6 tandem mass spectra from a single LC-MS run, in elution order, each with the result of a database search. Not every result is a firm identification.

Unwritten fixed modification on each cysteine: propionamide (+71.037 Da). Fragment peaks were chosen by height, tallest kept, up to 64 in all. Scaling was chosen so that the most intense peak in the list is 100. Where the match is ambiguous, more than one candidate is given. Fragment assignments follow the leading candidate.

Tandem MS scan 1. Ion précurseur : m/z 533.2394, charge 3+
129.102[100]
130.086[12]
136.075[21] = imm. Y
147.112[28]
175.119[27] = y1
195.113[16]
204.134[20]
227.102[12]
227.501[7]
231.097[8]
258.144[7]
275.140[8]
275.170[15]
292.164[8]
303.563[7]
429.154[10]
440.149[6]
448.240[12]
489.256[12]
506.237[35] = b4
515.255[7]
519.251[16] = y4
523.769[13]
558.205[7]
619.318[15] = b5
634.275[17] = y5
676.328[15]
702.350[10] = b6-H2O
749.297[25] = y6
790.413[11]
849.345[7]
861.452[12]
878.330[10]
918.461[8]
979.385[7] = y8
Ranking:
- GRYEITEDDSQER (0.95)
Chemical formula: C64H100N20O28
Calculated mass: 1596.7016 Da
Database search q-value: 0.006
Taxon: Bos taurus
Precursor neutral mass: 1596.696 Da
Order not fixed by the main ion series: G1-E4, T6-E7, S10-E12

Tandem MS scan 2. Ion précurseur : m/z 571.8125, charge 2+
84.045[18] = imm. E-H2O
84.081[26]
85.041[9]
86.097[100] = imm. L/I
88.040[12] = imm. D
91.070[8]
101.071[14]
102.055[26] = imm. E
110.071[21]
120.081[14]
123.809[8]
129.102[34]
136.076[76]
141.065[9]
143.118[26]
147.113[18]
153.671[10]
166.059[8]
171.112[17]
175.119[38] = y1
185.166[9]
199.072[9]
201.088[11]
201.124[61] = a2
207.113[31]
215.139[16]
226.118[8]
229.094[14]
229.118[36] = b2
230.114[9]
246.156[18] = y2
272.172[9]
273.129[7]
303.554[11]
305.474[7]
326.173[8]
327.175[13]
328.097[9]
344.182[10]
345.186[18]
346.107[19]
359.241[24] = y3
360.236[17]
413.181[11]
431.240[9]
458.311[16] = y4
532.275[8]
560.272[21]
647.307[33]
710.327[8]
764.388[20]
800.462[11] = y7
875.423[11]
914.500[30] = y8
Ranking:
- VENNDLVIAR (0.90)
Chemical formula: C48H83N15O17
Calculated mass: 1141.6091 Da
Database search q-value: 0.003
Precursor neutral mass: 1141.610 Da
Order not fixed by the main ion series: V1-E2, N4-L6

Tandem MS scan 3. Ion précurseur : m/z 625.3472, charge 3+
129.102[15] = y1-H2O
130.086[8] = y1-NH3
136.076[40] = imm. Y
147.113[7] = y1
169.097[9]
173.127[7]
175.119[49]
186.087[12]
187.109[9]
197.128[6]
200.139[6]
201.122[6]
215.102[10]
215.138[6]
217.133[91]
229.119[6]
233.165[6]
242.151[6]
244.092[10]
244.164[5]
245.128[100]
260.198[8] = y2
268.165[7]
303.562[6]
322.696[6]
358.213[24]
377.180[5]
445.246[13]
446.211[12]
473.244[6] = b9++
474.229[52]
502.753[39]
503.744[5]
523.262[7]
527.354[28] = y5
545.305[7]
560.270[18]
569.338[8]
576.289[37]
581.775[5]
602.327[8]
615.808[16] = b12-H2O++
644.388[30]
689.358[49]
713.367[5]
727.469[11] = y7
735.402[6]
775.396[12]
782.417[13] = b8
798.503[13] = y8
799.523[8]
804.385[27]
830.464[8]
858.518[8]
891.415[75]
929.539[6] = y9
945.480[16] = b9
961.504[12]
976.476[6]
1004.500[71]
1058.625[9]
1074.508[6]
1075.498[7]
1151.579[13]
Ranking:
- ARPGEITGYMATVPGLLK (0.90)
Chemical formula: C84H140N22O24S
Calculated mass: 1873.0132 Da
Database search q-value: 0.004
Taxon: Bos taurus
Precursor neutral mass: 1873.020 Da
Order not fixed by the main ion series: A1-G8, T12-V13, P14-L16

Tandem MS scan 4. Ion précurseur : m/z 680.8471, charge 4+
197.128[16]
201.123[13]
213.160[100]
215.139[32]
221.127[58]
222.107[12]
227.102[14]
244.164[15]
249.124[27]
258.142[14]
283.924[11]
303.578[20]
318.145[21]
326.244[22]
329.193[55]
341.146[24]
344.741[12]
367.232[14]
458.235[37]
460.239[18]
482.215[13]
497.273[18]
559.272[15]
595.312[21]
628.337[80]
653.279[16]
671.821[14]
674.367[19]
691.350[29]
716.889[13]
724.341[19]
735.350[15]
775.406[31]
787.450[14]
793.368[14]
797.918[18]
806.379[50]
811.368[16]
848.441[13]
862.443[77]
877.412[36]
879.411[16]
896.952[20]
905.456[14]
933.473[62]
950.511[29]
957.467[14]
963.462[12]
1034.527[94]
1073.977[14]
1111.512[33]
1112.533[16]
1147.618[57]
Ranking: no reliable match
Precursor neutral mass: 2719.359 Da
Seems to contain ions of: LVITASFGIEPGR [z=2] - 213.160 = b2, 326.244 = b3, 329.193 = y3, 458.235 = y4, 628.337 = y6, 775.406 = y7, 862.443 = y8, 933.473 = y9, 1034.527 = y10, 1147.618 = y11

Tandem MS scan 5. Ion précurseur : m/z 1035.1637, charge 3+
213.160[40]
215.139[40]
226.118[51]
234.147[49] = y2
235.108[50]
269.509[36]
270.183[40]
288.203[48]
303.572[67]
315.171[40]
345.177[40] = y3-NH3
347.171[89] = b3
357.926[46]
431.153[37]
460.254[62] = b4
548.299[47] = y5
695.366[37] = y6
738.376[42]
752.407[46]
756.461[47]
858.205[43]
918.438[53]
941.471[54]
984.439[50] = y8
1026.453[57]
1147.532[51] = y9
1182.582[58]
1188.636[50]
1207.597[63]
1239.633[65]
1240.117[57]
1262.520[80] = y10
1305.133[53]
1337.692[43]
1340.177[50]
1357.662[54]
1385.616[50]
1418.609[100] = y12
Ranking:
- AFQILSSTFVDFTDIGVDYCDFSVQSK (0.90)
Chemical formula: C141H207N31O46S
Calculated mass: 3102.4532 Da
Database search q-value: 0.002
Taxon: Bos taurus
Precursor neutral mass: 3102.469 Da
Order not fixed by the main ion series: A1-Q3, L5-I15, G16-V17, C20-D21, S23-Q25, S26-K27

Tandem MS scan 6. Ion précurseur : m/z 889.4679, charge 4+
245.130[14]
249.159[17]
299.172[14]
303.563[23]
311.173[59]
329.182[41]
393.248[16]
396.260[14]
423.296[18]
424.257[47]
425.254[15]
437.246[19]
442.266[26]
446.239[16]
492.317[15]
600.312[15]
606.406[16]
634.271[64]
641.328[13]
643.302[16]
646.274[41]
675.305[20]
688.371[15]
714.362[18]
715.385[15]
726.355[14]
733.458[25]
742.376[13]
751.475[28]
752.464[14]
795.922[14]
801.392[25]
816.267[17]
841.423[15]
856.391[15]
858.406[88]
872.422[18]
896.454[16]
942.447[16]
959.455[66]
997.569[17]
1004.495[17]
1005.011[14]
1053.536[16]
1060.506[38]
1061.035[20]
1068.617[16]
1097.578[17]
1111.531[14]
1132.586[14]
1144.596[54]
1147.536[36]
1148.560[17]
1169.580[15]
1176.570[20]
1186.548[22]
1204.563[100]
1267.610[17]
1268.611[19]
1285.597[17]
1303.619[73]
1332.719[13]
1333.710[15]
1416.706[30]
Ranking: unassigned
Precursor neutral mass: 3553.842 Da

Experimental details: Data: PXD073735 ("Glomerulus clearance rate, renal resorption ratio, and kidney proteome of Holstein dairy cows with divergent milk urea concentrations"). In terms of species, the sample is from Bos taurus. The study asks why Holstein dairy cows with high milk urea concentrations have lower renal clearance of urea, uric acid and creatinine. It compares renal clearance and the kidney cortex and medulla proteome of 9 high-milk-urea cows with 9 low-milk-urea cows kept on the same diet. Sample details: strain: German Holstein; material: kidney cortex and medulla; medium: total mixed ration, 15% crude protein. Protein cleavage by trypsin. The data come from Q Exactive HF.